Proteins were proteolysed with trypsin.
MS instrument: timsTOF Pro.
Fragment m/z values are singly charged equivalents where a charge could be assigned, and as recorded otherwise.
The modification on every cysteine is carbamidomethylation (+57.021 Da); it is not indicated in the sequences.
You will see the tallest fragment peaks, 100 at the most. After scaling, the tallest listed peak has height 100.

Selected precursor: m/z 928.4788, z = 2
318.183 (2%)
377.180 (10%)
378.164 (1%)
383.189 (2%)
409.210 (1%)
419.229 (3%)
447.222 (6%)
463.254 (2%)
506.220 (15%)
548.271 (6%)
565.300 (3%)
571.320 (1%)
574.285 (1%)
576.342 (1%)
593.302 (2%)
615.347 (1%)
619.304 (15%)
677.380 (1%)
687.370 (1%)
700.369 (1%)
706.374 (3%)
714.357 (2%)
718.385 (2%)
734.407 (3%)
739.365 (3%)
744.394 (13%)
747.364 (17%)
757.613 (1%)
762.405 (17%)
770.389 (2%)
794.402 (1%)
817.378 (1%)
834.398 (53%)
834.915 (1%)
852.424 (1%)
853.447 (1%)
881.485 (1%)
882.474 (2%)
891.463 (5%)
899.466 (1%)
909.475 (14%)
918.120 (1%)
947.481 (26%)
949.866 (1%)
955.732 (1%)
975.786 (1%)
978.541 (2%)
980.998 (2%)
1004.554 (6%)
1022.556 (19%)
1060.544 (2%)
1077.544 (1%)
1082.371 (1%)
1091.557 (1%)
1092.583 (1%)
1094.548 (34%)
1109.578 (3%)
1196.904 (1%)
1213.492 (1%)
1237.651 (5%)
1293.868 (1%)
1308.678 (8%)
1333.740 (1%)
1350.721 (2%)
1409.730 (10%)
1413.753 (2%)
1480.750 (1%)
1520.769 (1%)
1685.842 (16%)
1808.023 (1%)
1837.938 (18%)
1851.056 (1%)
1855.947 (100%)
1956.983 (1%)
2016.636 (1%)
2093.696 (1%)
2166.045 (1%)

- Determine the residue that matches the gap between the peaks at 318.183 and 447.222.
  Delta = 129.039; match: glutamate (E) (residue mass 129.043).

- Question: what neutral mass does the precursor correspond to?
  1854.943 Da. Working: subtract the proton mass 1.00728 from the m/z, then multiply by 2.

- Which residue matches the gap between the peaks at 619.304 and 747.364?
  The distance between the peaks is 128.060, which fits the residue mass of glutamine (Q), 128.059.

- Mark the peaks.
  prec 1855.947
y7 834.398
y9 1094.548
y8 947.481
b8 1022.556
y6 747.364
b6 762.405
y13 1685.842
y5 619.304
y4 506.220
b7 909.475
b6-H2O 744.394
y3 377.180
y11 1409.730
y10 1308.678
b8-H2O 1004.554
b4 447.222
b5 548.271
b10 1237.651
b7-H2O 891.463
a4 419.229
a6 734.407
b9 1109.578
b3 318.183
b11 1350.721
int TK[+86.0368]F 463.254
y13-NH3++ 834.915
int FET 378.164
y12-H2O 1520.769
y7-NH3 817.378
int TK[+86.0368]FL 576.342

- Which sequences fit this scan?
  GIFETK[+86.0368]FLSQIESDR
Confidence in the match: 0.90
Competing matches: none close

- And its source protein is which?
  Hexokinase HKDC1 (Hkdc1, Q91W97), residues 777 to 791 (shared; other genes: 1).

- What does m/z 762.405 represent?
  The signal at m/z 762.405 is annotated b6: the first 6 residues (GIFETK), charge 1+.

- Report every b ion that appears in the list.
  b3, b4, b5, b6, b7, b8, b9, b10 and b11.

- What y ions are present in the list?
  y3, y4, y5, y6, y7, y8, y9, y10, y11 and y13.